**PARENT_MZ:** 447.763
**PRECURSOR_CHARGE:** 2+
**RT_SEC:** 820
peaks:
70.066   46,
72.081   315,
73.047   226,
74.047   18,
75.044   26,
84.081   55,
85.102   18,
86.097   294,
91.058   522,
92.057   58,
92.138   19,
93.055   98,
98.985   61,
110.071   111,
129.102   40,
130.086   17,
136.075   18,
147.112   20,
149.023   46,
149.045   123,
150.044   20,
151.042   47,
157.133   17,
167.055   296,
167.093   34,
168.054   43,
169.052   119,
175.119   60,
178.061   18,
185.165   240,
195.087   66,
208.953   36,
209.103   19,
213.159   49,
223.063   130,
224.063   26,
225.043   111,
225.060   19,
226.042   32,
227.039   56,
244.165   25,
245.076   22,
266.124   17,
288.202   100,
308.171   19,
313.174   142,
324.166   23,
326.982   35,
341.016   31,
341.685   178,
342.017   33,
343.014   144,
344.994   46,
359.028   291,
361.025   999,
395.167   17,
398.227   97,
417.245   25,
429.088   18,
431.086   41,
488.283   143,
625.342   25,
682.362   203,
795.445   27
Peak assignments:
| m/z | ion |
|---|---|
| 175.119 | y1 +R |
| 288.202 | y2 +I |
| 417.245 | y3 +E |
| 488.283 | y4 +A |
| 625.342 | y5 +H |
| 313.174 | y5(2+) |
| 682.362 | y6 +G |
| 341.685 | y6(2+) |
| 795.445 | y7 +L |
| 398.227 | y7(2+) |
| 213.159 | b2 +VL |
| 185.165 | a2 |
| 266.124 | int GHA |
| 308.171 | int LGH |
| 395.167 | int GHAE |
| 72.081 | immonium V |
| 86.097 | immonium L/I |
| 110.071 | immonium H |
Best match: VLGHAEIR [0.99]
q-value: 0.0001 | Source protein: Translation initiation factor IF-2 (infB, C7GDK7) | Organism: Roseburia intestinalis | Residues whose order the peaks leave open: none

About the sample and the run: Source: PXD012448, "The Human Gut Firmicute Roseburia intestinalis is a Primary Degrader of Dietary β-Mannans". Sample origin: Roseburia intestinalis L1-82. Recorded for this sample: strain: L1-82; genome: PRJNA30005; medium: YCFA with 0.5% glucose; time: mid-exponential phase. Proteolysis: trypsin. For these measurements the instrument was Q Exactive and fragmentation was done by HCD.